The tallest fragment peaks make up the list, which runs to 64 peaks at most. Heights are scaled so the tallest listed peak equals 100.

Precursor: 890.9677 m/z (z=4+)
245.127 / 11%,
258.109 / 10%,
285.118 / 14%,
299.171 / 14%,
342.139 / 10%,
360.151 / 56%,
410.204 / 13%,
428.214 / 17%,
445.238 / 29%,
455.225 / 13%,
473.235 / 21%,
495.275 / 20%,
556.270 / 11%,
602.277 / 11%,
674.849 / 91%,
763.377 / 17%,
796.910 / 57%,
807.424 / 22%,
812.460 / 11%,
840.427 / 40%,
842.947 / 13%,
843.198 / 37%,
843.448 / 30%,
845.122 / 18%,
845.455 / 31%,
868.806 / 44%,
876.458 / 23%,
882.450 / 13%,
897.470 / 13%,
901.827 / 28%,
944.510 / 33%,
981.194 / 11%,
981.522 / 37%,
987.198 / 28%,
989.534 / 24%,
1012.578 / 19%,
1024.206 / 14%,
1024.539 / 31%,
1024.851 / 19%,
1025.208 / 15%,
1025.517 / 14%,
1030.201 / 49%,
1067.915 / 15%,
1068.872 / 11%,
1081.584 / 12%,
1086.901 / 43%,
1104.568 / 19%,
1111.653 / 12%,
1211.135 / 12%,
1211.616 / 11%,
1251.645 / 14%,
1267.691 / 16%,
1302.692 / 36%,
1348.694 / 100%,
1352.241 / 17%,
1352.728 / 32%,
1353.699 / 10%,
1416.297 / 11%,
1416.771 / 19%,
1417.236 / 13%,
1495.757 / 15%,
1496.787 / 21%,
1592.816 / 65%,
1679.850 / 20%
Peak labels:
  1348.694 y11
  674.849 y11(2+)
  1592.816 y13
  796.910 y13(2+)
  360.151 b4
  1030.201 y26(3+)
  868.806 y22(3+)
  1086.901 y28(3+)
  840.427 y14(2+)
  1302.692 y22(2+)
  944.510 y24(3+)
  845.455 y21(3+) isotope
  1024.539 b19-H2O(2+)
  445.238 a5
  901.827 y23(3+)
  987.198 y25(3+)
  989.534 y8
  876.458 y7
  807.424 y20(3+)
  473.235 b5
  495.275 y8(2+)
  1679.850 y14
  1104.568 y9
  845.122 y21(3+)
  1352.241 y23(2+)
  763.377 y6
  428.214 QGLE internal
  1495.757 y12
  1067.915 y27(3+)
  285.118 b3-H2O
  1025.517 y17(2+)
  1251.645 y10
  299.171 QGL internal
  455.225 b5-H2O
  602.277 b6
  245.127 PF internal
  258.109 EQ internal
  342.139 b4-H2O
Proposed peptide: SSQGLEQQVAITRLEQISPFPFDLIMREAEK (secure)
Explained intensity: 72% | From protein: 2-oxoglutarate dehydrogenase-like, mitochondrial (Ogdhl, E9Q7L0) | Protein positions: 922-952 | Protein's organism: Mus musculus | Neutral mass: 3559.842 Da

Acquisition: Sampled organism(s): Mus musculus. Experimental condition: strain: NRAS-mutated mouse melanoma cells; material: cultured melanoma cells; medium: HAM F-12 with 10% fetal bovine serum; extract: anti-ARAF immunoprecipitation, on-bead tryptic digest. The digest was prepared with trypsin. How were the spectra acquired? On Q Exactive HF-X, using HCD.